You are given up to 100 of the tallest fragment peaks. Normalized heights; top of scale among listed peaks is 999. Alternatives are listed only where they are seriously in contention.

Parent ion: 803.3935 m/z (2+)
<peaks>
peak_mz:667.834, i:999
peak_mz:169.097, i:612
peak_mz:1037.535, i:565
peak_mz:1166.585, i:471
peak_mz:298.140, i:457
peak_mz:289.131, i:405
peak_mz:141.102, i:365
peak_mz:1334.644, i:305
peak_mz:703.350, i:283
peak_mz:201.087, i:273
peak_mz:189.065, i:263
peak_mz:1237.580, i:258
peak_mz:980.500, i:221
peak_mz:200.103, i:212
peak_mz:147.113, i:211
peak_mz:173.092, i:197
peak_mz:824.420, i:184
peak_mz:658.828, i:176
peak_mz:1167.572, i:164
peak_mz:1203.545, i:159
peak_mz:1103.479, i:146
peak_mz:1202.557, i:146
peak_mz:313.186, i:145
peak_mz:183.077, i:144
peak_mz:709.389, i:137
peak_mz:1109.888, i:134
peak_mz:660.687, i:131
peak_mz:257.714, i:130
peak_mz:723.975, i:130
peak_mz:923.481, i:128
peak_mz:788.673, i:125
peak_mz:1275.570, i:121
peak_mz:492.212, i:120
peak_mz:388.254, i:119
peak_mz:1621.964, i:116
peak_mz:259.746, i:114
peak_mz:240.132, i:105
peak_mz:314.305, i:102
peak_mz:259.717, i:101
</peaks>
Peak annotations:
147.11	y_1
388.25	y_4
709.39	y_7
824.42	y_8
923.48	y_9
980.50	y_10
1037.54	y_11
1166.59	y_12
1334.64	y_14
667.83	y_14++
703.35	y_15++
201.09	b_2
658.83	y_14-H2O++
183.08	b_2-H2O
173.09	a_2
141.10	int. AP-CO
169.10	int. AP
240.13	int. AAP
298.14	int. PAE
Top candidate: EAAPAEGGVDSSFAGLK (99%)
Modified residues: none
Elemental formula: C69H108N18O26
Theoretical neutral mass: 1604.7682 Da
Mass error: +2.6 ppm
Share of listed intensity explained: 65%
Organism: Physcomitrium patens
Precursor neutral mass: 1604.772 Da
Stretches of unproven order: E1-A2, P4-A5, S11-F13, A14-L16

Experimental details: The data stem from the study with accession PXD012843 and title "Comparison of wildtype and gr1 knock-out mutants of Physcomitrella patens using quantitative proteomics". Species: Physcomitrium patens. Digestion of the proteins employed trypsin. Instrument: Q Exactive, HCD.